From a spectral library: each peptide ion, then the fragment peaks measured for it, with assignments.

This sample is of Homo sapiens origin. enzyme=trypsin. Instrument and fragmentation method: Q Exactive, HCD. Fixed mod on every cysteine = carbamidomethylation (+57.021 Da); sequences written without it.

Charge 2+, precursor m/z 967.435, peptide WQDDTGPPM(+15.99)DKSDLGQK
186.08 30
187.09 26
204.09 47
204.11 41
226.12 33
278.15 25
298.12 63 b2-NH3
315.14 42 b2
325.19 25
332.19 86 y3
393.18 38
445.28 88 y4
482.16 37
500.16 26
521.27 28
584.30 25 y11-CH4SO^2
611.21 27
616.30 48 y11^2
647.34 58 y6
650.21 25
688.73 29
695.34 25 y13^2
695.84 27 y13^2 M+1
775.44 87 y7
836.41 37
890.46 41 y8
913.95 29
924.44 33
1070.55 41 y10-CH4SO
1134.55 40 y10
1167.61 100 y11-CH4SO
1224.62 58 y12-CH4SO
1231.60 67 y11
1288.61 29 y12
1298.61 26
1325.67 40 y13-CH4SO
1436.70 25
1555.73 30
1830.92 34
1919.33 28
How sure: 99%

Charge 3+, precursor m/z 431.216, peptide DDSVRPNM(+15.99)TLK
185.06 100
187.14 6
203.07 41 a2
212.10 8
231.06 24 b2
239.15 9
260.20 16 y2
301.13 5
343.21 16 internal-SVR
351.17 8
361.25 6 y3
406.24 8 y7-CH4SO^2
412.88 6
422.21 7
438.24 8 y7^2
448.21 8
455.78 10 y8-CH4SO^2
487.78 8 y8^2
490.29 7
499.29 34 y9-CH4SO^2
526.31 9
531.29 15 y9^2
554.31 18
556.81 8
563.24 8
637.34 10
655.37 15 y6-CH4SO
669.33 6
694.37 6
701.35 8
710.40 11
719.38 8
720.38 9
738.39 14
774.40 7
784.38 5
802.39 11
823.48 17
851.47 11
887.48 6
How sure: 99%

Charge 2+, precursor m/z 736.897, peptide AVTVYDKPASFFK
183.11 12 internal-VT-H2O
187.14 9
201.12 38 internal-VT
202.08 9
215.14 12
226.12 14
238.12 9 internal-PAS-H2O
239.11 11
240.10 11
244.13 10 internal-DK
254.15 68 b3-H2O
256.13 14 internal-PAS
272.16 43 b3
277.15 13 y2-NH3
294.18 22 y2
325.22 10
347.23 11
353.22 19 b4-H2O
355.16 14
356.19 44
375.20 9
385.19 8
403.15 20
403.21 15
441.25 10 y3
522.27 10
528.28 20 y4
531.29 10
550.27 11
551.78 8 y9^2
662.32 13
678.36 9 y6-H2O
696.37 100 y6
809.39 11
824.47 32 y7
939.48 20 y8
1102.56 46 y9
1201.62 12 y10
1302.68 9 y11
1303.66 9
How sure: 99%